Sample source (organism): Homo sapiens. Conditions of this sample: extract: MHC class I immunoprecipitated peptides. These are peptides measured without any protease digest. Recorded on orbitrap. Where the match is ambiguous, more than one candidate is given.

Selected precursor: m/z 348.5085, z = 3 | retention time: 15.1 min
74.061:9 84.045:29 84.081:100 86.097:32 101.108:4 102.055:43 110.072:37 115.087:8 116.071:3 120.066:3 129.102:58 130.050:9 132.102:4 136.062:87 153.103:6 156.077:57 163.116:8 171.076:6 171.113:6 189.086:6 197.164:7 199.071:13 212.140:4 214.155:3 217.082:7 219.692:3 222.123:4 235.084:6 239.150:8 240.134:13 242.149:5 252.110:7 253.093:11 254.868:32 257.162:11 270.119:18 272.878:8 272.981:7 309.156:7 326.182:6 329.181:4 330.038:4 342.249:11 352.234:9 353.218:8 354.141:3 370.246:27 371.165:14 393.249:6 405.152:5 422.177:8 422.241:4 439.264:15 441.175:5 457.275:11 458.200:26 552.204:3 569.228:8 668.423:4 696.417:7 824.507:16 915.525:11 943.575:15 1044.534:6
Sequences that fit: {"KQISESTNH": "secure, 99%"}
Modified residues: none
Monoisotopic mass: 1042.5043 Da
Error: -0.6 ppm
Backbone bonds with an ion: 7 of 8
Protein match: Mast/stem cell growth factor receptor Kit (KIT, P10721)
Protein positions: 926-934
Taxon: Homo sapiens
Order taken from the database: K1-Q2
Peak identities: 74.061 -> imm. T, 84.045 -> imm. E-H2O, 84.081 -> imm. K-NH3, 86.097 -> imm. L/I, 101.108 -> a1, 102.055 -> imm. E, 110.072 -> imm. H, 156.077 -> y1, 239.150 -> b2-H2O, 240.134 -> b2-NH3, 252.110 -> y2-H2O, 253.093 -> y2-NH3, 257.162 -> b2, 270.119 -> y2, 329.181 -> int(QIS), 342.249 -> a3, 352.234 -> b3-H2O, 353.218 -> b3-NH3, 354.141 -> y3-NH3, 370.246 -> b3, 371.165 -> y3, 439.264 -> b4-H2O, 441.175 -> y4-NH3, 457.275 -> b4, 458.200 -> y4, 569.228 -> y5-H2O